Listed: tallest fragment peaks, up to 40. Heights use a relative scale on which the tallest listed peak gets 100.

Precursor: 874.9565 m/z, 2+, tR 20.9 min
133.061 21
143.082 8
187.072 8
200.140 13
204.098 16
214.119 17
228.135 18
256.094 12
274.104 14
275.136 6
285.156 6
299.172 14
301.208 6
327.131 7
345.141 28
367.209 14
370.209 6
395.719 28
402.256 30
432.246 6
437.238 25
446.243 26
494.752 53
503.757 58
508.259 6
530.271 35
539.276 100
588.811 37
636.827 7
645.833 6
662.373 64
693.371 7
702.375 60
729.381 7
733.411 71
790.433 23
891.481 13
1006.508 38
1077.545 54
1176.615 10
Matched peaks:
- y1, 133.061
- y2, 204.098
- y3, 275.136
- b1, 301.208
- b2, 402.256
- b4, 662.373
- b5, 733.411
- b6, 790.433
- b7, 891.481
- b8, 1006.508
- b9, 1077.545
- b10, 1176.615
- y2-NH3, 187.072
- int AAA, 214.119
- int GTD-H2O, 256.094
- int GTD, 274.104
- int AVN, 285.156
- int NIA, 299.172
- int AGTD, 345.141
- int NIAA, 370.209
First choice: [+229.1629]-ATPYAGTDAVNIAAAN
Match confidence: secure, 99%
Modified residues: a TMT 6/10/11-plex tag on the N-terminus
Calculated monoisotopic mass: 1747.8944 Da
Mass error: +2.3 ppm
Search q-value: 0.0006
Peptide ends: one end was not made by the enzyme
Residues whose order the peaks leave open: P3-Y4, N11-A13

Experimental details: The sample comes from Chlamydomonas reinhardtii. Recorded for this sample: material: extracellular vesicles from culture medium. The digest was prepared with trypsin. Fragment spectra were generated by HCD and measured on Orbitrap Fusion.